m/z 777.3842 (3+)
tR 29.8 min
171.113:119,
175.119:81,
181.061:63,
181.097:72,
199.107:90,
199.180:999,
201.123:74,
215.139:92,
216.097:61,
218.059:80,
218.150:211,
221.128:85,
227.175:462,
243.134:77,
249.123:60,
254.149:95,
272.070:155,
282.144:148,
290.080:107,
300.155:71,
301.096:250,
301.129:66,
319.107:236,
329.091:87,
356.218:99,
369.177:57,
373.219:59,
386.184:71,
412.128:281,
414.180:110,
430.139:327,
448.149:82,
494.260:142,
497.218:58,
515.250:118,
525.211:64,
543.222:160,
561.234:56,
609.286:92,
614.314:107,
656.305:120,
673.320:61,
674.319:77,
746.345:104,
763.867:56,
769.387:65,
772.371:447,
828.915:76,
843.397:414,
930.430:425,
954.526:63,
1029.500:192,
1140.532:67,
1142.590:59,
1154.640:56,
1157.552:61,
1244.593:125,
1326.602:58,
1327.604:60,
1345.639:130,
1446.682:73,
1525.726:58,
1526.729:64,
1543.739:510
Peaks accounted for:
| m/z | ion |
|---|---|
| 218.15 | y(2) +AK |
| 494.26 | y(4) +FE |
| 609.29 | y(5) +D |
| 746.35 | y(6) +H |
| 843.40 | y(7) +P |
| 930.43 | y(8) +S |
| 1029.50 | y(9) +V |
| 515.25 | y(9)++ |
| 1157.55 | y(10) +Q |
| 1244.59 | y(11) +S |
| 1345.64 | y(12) +T |
| 673.32 | y(12)++ |
| 1446.68 | y(13) +T |
| 1543.74 | y(14) +P |
| 772.37 | y(14)++ |
| 828.92 | y(15)++ +I |
| 227.18 | b(2) +LI |
| 356.22 | b(3) +E |
| 674.32 | b(6) +C[Carbamidomethyl]GT |
| 201.12 | y(2)-NH3 |
| 1140.53 | y(10)-NH3 |
| 1525.73 | y(14)-H2O |
| 656.31 | b(6)-H2O |
| 769.39 | b(7)-H2O |
| 199.18 | a(2) |
| 171.11 | int(PT-CO) |
| 181.10 | int(PT-H2O) |
| 199.11 | int(PT) |
| 215.14 | int(TI) |
| 216.10 | int(SQ) |
| 218.06 | int(C[Carbamidomethyl]G) |
| 243.13 | int(IE) |
| 272.07 | int(EC[Carbamidomethyl]-H2O) |
| 282.14 | int(PTT-H2O) |
| 290.08 | int(EC[Carbamidomethyl]) |
| 300.16 | int(PTT) |
| 301.10 | int(C[Carbamidomethyl]GT-H2O) |
| 319.11 | int(C[Carbamidomethyl]GT) |
| 448.15 | int(EC[Carbamidomethyl]GT) |
| 614.31 | int(PTTSQV) |
| 1526.73 | y(14)-H2O 13C |
Proposed sequence: LIEC[Carbamidomethyl]GTIPTTSQVSPHDFEAK
Match probability: 0.99
Other candidates: none found
Monoisotopic mass: 2329.1260 Da | Matched intensity: 77% | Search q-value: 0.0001 | Order not fixed by the main ion series: C4-T6, F18-E19, A20-K21

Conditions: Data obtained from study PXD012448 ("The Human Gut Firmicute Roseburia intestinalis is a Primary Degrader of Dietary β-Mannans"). The sample was prepared from Roseburia intestinalis L1-82. Recorded for this sample: strain: L1-82; genome: PRJNA30005; medium: YCFA with 0.5% glucose; time: mid-exponential phase. The enzyme used for digestion was trypsin. MS2 spectra: HCD, acquired on Q Exactive.